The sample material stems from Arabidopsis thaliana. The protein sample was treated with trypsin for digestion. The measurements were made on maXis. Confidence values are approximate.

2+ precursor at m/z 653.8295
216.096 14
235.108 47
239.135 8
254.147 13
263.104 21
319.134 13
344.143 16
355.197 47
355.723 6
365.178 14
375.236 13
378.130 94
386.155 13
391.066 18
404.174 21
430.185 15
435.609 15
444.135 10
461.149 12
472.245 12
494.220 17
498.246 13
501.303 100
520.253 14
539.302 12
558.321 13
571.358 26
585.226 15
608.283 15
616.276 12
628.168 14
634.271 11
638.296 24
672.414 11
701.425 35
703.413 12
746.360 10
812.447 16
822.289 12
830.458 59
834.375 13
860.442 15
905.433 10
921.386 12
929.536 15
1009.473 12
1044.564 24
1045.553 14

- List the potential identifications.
  DFDVEVTPEKK, firm, 99%

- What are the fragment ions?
  y4 (501.303), b3 (378.130), y7 (830.458), int(PEK) (355.197), a2 (235.108), y6 (701.425), y9 (1044.564), b2 (263.104), y7-H2O (812.447), y8 (929.536)

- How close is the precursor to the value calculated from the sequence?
  We calculate m/z 653.8299, so the error is -0.6 ppm.